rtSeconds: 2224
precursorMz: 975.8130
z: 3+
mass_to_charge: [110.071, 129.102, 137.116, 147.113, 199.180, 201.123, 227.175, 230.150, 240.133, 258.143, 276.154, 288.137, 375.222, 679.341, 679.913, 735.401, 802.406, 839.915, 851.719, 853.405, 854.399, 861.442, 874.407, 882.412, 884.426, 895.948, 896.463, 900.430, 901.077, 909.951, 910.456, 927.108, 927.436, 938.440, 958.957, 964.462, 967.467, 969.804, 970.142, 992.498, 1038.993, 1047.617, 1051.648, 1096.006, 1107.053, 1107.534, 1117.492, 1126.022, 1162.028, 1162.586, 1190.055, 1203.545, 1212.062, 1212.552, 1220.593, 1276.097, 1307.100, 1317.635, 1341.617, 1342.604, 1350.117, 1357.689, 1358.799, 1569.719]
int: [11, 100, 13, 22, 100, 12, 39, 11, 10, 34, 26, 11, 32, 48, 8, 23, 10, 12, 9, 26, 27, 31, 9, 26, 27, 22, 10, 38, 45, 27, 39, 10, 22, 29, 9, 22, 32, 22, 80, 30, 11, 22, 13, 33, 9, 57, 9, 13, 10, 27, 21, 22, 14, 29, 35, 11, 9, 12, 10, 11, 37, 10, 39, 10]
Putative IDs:
#1 IISSFKNKEDQYDHLDAADMTKVEK 90%
Mods: none
Formula: C127H201N33O44S
Error: -1.9 ppm
Precursor neutral mass: 2924.417 Da
Order not shown by the fragments: S3-D10, Q11-D13, A17-D19, M20-T21
Peak labels: 110.071 = H immonium; 129.102 = y1-H2O; 147.113 = y1; 199.180 = a2; 201.123 = int. IS; 227.175 = b2; 230.150 = int. TK; 258.143 = y2-H2O; 276.154 = y2; 375.222 = y3; 679.341 = y12^2; 735.401 = y6; 853.405 = b14^2; 882.412 = y15^2; 909.951 = b15^2; 910.456 = b15^2 iso1; 958.957 = b16-NH3^2; 967.467 = b16^2; 969.804 = parent-H2O^3; 970.142 = parent-NH3^3; 992.498 = y9; 1096.006 = b19^2; 1107.534 = y10; 1203.545 = b21-NH3^2; 1212.062 = b21^2; 1276.097 = b22^2; 1341.617 = y23-NH3^2; 1350.117 = y23^2; 1357.689 = y12

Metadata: Sample: Homo sapiens. Experimental condition: material: cell lysate; method: SILAC, Q Exactive; silac pair: MCF-10A vs MCF-7. Enzymatic digestion was performed using trypsin. The data were collected using HCD fragmentation.